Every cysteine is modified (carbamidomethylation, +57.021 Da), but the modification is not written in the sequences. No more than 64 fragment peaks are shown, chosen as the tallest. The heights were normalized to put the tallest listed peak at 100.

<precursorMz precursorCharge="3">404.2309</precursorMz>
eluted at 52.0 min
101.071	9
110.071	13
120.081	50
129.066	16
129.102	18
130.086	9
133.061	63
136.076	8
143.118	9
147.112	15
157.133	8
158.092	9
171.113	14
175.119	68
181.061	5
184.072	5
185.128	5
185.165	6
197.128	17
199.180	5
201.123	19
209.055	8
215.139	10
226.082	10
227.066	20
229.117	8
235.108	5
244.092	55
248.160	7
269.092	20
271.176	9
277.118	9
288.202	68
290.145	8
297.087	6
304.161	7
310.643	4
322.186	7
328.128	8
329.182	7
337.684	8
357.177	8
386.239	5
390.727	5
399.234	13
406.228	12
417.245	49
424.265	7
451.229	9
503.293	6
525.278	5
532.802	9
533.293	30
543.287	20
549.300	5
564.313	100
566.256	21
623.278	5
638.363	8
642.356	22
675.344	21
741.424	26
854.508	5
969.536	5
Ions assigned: 147.112 = y1, 248.160 = y2, 406.228 = y4, 543.287 = y5, 642.356 = y6, 741.424 = y7, 854.508 = y8, 969.536 = y9, 549.300 = y11++, 171.113 = b2, 357.177 = b4, 129.102 = y1-H2O, 130.086 = y1-NH3, 525.278 = y5-H2O, 143.118 = a2, 329.182 = a4, 110.071 = Imm-H
Proposed peptide: LGADIVVHSATK, 99%
Modified residues: none
Elemental formula: C53H91N15O17
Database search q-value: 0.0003

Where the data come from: Proteolysis was carried out with trypsin. Instrument: Q Exactive HF.